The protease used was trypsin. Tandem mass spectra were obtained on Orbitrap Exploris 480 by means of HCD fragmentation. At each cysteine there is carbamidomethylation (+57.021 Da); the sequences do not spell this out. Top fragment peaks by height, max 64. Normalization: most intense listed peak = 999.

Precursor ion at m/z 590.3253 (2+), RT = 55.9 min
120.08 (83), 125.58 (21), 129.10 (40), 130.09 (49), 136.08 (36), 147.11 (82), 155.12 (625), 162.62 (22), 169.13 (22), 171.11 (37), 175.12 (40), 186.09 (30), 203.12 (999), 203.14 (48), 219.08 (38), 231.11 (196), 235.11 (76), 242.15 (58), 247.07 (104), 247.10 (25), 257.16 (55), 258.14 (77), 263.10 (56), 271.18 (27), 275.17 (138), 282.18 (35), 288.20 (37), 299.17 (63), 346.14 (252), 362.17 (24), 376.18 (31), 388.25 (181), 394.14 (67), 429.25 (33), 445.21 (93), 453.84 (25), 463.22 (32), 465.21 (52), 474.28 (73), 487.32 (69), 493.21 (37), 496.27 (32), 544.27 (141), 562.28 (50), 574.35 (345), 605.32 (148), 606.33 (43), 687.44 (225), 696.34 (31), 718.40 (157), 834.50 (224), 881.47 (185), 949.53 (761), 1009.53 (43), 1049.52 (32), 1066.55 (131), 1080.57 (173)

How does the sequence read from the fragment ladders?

A neutral mass of 1178.636 Da follows from the precursor at m/z 590.3253 with charge 2+.

Reading from the C-terminal end, the y series starts at water plus a proton (19.018):
y1 147.11: +128.09 = K
y2 275.17: +128.06 = Q
y3 388.25: +113.08 = L/I
y4 487.32: +99.07 = V
y5 574.35: +87.03 = S
y6 687.44: +113.09 = L/I
y7 834.50: +147.06 = F
y8 949.53: +115.03 = D
y9 1080.57: +131.04 = M
Between the last y ion and the whole peptide (MH+): 99.07 = V

b series | from N-terminus | start H+ (1.007):
b2 231.11: +230.10 = perhaps E + T, or M + V (order unknown)
b3 346.14: +115.03 = D
b4 493.21: +147.07 = F

Record: peptide VMDFLSVIQK, matched; mass 1178.637 Da, calculated. Caveat: nothing in these steps tells L from I.

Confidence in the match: near certain
Assigned peaks: a2 = 203.12; y8 = 949.53; y5 = 574.35; b3 = 346.14; y6 = 687.44; y7 = 834.50; b2 = 231.11; y3 = 388.25; y9 = 1080.57; y2 = 275.17; internal MD = 247.07; F immonium = 120.08; y1 = 147.11; y2-NH3 = 258.14; internal DF-CO = 235.11; y4 = 487.32; internal MDF = 394.14; internal IQ = 242.15; internal DF = 263.10; y2-H2O = 257.16; a4 = 465.21; y1-NH3 = 130.09; y1-H2O = 129.10; b4 = 493.21; internal DFL = 376.18